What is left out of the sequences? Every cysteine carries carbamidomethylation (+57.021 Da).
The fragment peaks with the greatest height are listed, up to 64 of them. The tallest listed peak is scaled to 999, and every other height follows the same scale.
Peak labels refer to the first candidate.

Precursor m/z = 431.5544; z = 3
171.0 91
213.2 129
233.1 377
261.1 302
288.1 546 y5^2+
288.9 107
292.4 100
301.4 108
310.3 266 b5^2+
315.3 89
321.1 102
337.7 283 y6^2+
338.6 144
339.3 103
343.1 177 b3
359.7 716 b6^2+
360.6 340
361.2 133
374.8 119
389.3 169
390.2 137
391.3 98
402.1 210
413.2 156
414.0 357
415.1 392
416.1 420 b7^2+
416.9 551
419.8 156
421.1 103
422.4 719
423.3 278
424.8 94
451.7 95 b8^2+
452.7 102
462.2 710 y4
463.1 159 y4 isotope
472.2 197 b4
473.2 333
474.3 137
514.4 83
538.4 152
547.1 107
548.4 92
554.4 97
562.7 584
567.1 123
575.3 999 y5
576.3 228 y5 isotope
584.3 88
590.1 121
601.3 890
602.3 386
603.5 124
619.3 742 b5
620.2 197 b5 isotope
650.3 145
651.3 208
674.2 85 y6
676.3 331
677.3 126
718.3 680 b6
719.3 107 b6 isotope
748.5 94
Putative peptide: RGEEFVLADEK 99%
Chemical formula: C56H89N15O20
Calculated mass: 1291.6408 Da
Bonds covered: 6 of 10
Measured neutral mass: 1291.641 Da

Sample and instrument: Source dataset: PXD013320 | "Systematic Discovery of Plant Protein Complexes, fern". Source species: Ceratopteris richardii. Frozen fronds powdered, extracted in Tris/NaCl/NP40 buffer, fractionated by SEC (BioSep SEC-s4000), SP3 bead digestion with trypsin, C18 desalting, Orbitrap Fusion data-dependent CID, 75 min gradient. Conditions of this sample: run type: fraction series; material: frond extract; extract: native extract, size exclusion chromatography. Proteins were proteolysed with trypsin. Spectra were acquired on Orbitrap Fusion. Expect fragment mass errors of up to 0.5 m/z.